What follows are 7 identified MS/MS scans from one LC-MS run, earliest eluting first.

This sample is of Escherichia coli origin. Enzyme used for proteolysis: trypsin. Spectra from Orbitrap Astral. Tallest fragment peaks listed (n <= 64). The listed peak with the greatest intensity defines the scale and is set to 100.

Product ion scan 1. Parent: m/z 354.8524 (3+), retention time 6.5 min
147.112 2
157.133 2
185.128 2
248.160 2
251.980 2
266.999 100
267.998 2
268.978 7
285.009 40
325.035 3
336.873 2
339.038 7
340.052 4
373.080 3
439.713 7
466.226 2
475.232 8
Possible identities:
1. IATEDRETK, probability 90%
Source protein: RNA-binding protein YhbY (yhbY, P0AGK6)
Identified fragments: {"147.112": "y1", "248.160": "y2", "439.713": "y7 2+", "475.232": "y8 2+", "185.128": "b2", "466.226": "y8-H2O 2+", "157.133": "a2"}

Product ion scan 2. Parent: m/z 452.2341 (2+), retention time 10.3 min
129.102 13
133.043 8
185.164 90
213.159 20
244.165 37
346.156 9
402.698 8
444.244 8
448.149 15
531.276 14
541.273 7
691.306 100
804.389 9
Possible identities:
1. VIC[+57.0215]SAEPK, probability 99%
Source protein: Large ribosomal subunit protein bL36 (rpmJ, P0A7Q7)
Identified fragments: {"244.165": "y2", "444.244": "y4", "531.276": "y5", "691.306": "y6", "346.156": "y6 2+", "804.389": "y7", "402.698": "y7 2+", "213.159": "b2", "129.102": "y1-H2O", "185.164": "a2", "448.149": "internal C[+57.0215]SAE", "133.043": "imm C(cam)"}

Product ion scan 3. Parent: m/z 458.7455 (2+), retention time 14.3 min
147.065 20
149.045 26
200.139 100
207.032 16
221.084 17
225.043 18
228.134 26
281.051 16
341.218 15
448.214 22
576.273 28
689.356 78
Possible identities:
1. NILQSGER, probability 90%
Source protein: Ribosomal large subunit pseudouridine synthase C (rluC, Q8X8J3)
Identified fragments: {"448.214": "y4", "576.273": "y5", "689.356": "y6", "228.134": "b2", "341.218": "b3", "200.139": "a2"}

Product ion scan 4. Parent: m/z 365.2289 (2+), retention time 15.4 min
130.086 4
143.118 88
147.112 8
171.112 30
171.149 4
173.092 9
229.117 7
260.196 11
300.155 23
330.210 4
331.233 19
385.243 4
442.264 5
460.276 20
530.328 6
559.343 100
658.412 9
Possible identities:
1. AVVEALK, probability 99%
Source protein: Dihydrolipoyllysine-residue succinyltransferase component of 2-oxoglutarate dehydrogenase complex (sucB, P0AFG7)
Identified fragments: {"147.112": "y1", "260.196": "y2", "331.233": "y3", "460.276": "y4", "559.343": "y5", "658.412": "y6", "171.112": "b2", "130.086": "y1-NH3", "442.264": "y4-H2O", "143.118": "a2", "229.117": "internal VE", "300.155": "internal VEA"}

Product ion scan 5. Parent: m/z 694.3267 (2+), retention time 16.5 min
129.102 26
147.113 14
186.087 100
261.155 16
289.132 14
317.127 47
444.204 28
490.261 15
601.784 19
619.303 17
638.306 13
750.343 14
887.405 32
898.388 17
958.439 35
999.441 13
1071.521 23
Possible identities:
1. ANMLAHMETQNK, probability 99%
Source protein: Periplasmic chaperone Spy (spy, Q8XDZ4)
Identified fragments: {"147.113": "y1", "261.155": "y2", "490.261": "y4", "619.303": "y5", "750.343": "y6", "887.405": "y7", "444.204": "y7 2+", "958.439": "y8", "1071.521": "y9", "601.784": "y10 2+", "186.087": "b2", "317.127": "b3", "638.306": "b6", "898.388": "b8", "999.441": "b9", "129.102": "y1-H2O", "289.132": "a3"}

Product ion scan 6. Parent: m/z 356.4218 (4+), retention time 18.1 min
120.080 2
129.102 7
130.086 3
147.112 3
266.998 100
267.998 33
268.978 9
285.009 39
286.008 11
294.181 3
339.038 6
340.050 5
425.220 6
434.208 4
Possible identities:
1. GKFGPHQDMMFK, probability 90%
Source protein: Periplasmic chaperone Spy (spy, Q8XDZ4)
Identified fragments: {"147.112": "y1", "294.181": "y2", "425.220": "y3", "434.208": "b8 2+", "129.102": "y1-H2O", "130.086": "y1-NH3", "120.080": "imm F"}

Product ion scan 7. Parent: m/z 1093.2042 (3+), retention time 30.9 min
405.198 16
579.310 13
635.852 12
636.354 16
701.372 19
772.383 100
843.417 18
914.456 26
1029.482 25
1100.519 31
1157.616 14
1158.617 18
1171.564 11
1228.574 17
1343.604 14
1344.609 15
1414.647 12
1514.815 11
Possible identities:
1. VSVGDKTQTGALIMIFDSADGAADAAPAQAEEK, probability 90%
Source protein: Dihydrolipoyllysine-residue acetyltransferase component of pyruvate dehydrogenase complex (aceF, P06959)
Identified fragments: {"405.198": "y3", "772.383": "y7", "843.417": "y8", "914.456": "y9", "1029.482": "y10", "1100.519": "y11", "1171.564": "y12", "1228.574": "y13", "1343.604": "y14", "1414.647": "y15", "1157.616": "b12", "579.310": "b12 2+", "635.852": "b13 2+", "701.372": "b14 2+", "1514.815": "b15", "636.354": "b13 2+ M+1", "1158.617": "b12 M+1", "1344.609": "y14 M+1"}